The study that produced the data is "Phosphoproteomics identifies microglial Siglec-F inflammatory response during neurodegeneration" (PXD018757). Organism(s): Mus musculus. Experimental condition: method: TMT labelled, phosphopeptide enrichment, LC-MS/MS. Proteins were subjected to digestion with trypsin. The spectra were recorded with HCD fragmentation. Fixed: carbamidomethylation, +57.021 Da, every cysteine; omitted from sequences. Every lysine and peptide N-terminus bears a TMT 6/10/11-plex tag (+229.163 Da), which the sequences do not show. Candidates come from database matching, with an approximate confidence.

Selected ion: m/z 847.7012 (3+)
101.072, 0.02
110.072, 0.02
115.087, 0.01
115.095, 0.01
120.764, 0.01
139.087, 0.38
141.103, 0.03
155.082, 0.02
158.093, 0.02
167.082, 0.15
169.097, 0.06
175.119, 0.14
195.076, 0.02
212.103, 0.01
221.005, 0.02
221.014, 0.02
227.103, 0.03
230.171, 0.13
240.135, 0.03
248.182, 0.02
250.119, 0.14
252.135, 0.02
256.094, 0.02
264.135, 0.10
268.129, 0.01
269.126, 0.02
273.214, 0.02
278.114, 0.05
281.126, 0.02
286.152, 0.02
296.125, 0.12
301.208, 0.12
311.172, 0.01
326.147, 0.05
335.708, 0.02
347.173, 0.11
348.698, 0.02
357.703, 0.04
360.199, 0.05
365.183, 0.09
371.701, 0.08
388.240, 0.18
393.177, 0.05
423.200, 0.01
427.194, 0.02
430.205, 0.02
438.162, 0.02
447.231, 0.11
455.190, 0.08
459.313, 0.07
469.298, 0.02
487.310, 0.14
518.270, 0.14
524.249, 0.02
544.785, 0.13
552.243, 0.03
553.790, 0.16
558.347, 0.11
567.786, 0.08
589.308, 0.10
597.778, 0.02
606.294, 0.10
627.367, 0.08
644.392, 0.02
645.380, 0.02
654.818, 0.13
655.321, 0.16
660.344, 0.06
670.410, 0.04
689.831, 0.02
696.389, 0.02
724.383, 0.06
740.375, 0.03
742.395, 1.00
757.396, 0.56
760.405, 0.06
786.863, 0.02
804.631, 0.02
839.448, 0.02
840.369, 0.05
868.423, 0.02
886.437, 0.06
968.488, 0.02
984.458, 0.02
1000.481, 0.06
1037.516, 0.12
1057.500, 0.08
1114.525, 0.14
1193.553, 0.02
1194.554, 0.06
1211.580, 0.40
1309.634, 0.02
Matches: {"ASVAS(ph)DPES(ph)PPGGNEPAAASGQR": 0.99}
Chemical formula: C95[13C]4H160N29[15N]O44P2; Precursor error: +1.3 ppm; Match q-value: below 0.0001; From protein: mRNA cap guanine-N(7) methyltransferase (Rnmt, Q9D0L8); Species: Mus musculus; Precursor neutral mass: 2540.082 Da
Interpreted peaks: y1 (175.119), y3 (360.199), y4 (447.231), y5 (518.270), y6 (589.308), y7 (660.344), y8 (757.396), y9 (886.437), y10 (1000.481), y11 (1057.500), y12 (1114.525), y13 (1211.580), y13²⁺ (606.294), y14²⁺ (654.818), b1 (301.208), b2 (388.240), b3 (487.310), b4 (558.347), b6 (840.369), y1-NH3 (158.093), y2-NH3 (286.152), y4-NH3 (430.205), y8-NH3 (740.375), y9-H2O (868.423), y13-NH3 (1194.554), y13-NH3²⁺ (597.778), b3-H2O (469.298), b5-H3PO4 (627.367), b6-H3PO4 (742.395), b7-H3PO4 (839.448), b8-H3PO4 (968.488), a1 (273.214), a3 (459.313), int(PA-CO) (141.103), int(PG) (155.082), int(PA) (169.097), int(PGG) (212.103), int(PE) (227.103), int(PAA) (240.135), int(PPG) (252.135), int(PAAA) (311.172), int(PGGN) (326.147), int(PPGGN) (423.200), int(PGGNE) (455.190), int(PPGGNE) (552.243), Imm-Q (101.072), cleaved tag (230.171), y14²⁺+i (655.321)